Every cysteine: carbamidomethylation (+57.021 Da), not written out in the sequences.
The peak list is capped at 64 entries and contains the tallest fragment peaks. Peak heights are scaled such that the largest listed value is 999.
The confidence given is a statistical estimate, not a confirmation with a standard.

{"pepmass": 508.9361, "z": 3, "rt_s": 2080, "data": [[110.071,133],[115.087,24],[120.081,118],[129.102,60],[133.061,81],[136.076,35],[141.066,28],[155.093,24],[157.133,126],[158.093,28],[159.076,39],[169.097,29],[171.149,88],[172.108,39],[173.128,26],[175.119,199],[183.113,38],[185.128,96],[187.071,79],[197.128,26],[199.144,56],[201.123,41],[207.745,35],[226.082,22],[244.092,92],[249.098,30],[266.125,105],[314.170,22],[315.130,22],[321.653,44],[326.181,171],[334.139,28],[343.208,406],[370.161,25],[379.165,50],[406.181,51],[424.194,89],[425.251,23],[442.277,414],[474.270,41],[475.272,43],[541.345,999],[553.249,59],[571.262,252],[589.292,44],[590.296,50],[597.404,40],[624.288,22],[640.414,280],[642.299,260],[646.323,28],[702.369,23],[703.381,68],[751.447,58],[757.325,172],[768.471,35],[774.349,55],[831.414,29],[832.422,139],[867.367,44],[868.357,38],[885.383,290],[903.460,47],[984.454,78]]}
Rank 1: HQGTFADQVVVPAR
Conf.: 0.99
PTMs: none; Chemical formula: C67H105N21O20; Precursor error: +1.3 ppm; Share of listed intensity explained: 80%; Backbone bonds with an ion: 10 of 13; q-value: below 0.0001; Order not shown by the fragments: H1-Q2, G3-T4, P12-A13
Fragment matches: 541.345: y5 | 442.277: y4 | 343.208: y3 | 885.383: b8 | 640.414: y6 | 642.299: b6 | 571.262: b5 | 175.119: y1 | 757.325: b7 | 326.181: y3-17 | 110.071: imm H | 120.081: imm F | 266.125: b2 | 244.092: DQ internal | 424.194: b4 | 171.149: VV-28 internal | 187.071: AD internal | 984.454: b9 | 553.249: b5-18 | 751.447: y7-17 | 199.144: VV internal | 406.181: b4-18 | 379.165: b7^2 | 867.367: b8-18 | 321.653: b6^2 | 159.076: GT internal | 172.108: y3^2 | 868.357: b8-17 | 768.471: y7 | 249.098: b2-17 | 169.097: PA internal | 334.139: FAD internal | 158.093: y1-17 | 141.066: GT-18 internal | 197.128: VP internal | 370.161: b7-18^2 | 425.251: y4-17 | 624.288: b6-18 | 315.130: ADQ internal
Another precursor seems to contribute: LAEIDGIER (2+, m/z 508.27): 185.128: b2 | 314.170: b3 | 474.270: y4 | 589.292: y5 | 831.414: y7

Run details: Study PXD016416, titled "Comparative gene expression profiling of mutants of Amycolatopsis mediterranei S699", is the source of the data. Biological source: Amycolatopsis mediterranei S699. Experimental condition: material: cells. The sample was digested using trypsin. The instrument in this experiment was Q Exactive.